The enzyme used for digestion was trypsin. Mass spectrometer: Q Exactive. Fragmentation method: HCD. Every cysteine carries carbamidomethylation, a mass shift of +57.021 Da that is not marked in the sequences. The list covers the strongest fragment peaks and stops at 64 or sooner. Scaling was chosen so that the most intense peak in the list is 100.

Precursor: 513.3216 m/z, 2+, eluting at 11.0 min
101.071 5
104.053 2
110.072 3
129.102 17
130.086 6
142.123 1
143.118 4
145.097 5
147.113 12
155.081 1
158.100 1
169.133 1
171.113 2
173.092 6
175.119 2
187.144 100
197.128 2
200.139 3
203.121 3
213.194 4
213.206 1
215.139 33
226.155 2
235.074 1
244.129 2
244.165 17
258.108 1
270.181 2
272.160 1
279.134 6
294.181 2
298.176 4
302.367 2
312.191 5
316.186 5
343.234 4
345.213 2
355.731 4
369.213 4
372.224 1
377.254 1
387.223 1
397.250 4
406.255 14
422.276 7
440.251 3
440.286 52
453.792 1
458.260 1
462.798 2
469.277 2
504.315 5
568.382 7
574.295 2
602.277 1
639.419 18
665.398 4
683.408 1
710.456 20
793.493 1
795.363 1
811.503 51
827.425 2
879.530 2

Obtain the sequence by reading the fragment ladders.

Precursor: m/z 513.3216; charge: 2+; neutral mass: 1024.629 Da.

y series, reading in from the C-terminus, initial value water plus a proton (19.018):
y1 147.113: +128.095 = K
y3 343.234: +196.121 = a gap that may be P + V (this step gives no order)
y4 440.286: +97.052 = P
y5 568.382: +128.096 = K
y6 639.419: +71.037 = A
y7 710.456: +71.037 = A
y8 811.503: +101.047 = T
Taking the last y ion from MH+ leaves 214.13 = a gap that may be L/I + T (this step gives no order)

Reading from the N-terminal end, the b series starts at a proton (1.007):
b2 215.139: +214.132 = a gap that may be L/I + T (this step gives no order)
b3 316.186: +101.047 = T
b4 387.223: +71.037 = A
b5 458.260: +71.037 = A
b7 683.408: +225.148 = a gap that may be K + P (this step gives no order)
b9 879.530: +196.122 = a gap that may be P + V (this step gives no order)
Gap between the last b ion and the whole peptide (MH+, less water): 128.10 = K

These singly charged ions give only part of the sequence: [gap 214.132]TAAKP[gap 196.122]K.

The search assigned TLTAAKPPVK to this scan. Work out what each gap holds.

TL accounts for the 214.132 gap (calc. 214.132).
PV accounts for the 196.122 gap (calc. 196.121).
The peptide's calculated mass is 1024.628 Da.

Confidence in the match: very high
Fragment matches:
a2: 187.144
y4: 440.286
y8: 811.503
b2: 215.139
y7: 710.456
y6: 639.419
y1-H2O: 129.102
y8 2+: 406.255
y1: 147.113
y5: 568.382
y4-H2O: 422.276
internal TA: 173.092
y1-NH3: 130.086
internal TA-CO: 145.097
b3: 316.186
p-H2O 2+: 504.315
b3-H2O: 298.176
y8-H2O 2+: 397.250
y3: 343.234
b7-H2O: 665.398
b4-H2O: 369.213
y7 2+: 355.731
internal AK: 200.139
b5-H2O: 440.251
internal KP: 226.155
y9 2+: 462.798
b2-H2O: 197.128
internal PPV: 294.181
internal TAA: 244.129
b9: 879.530
y9-H2O 2+: 453.792
internal TA-H2O: 155.081
y8-H2O: 793.493
internal TAAK: 372.224
b5: 458.260
b4: 387.223
b7: 683.408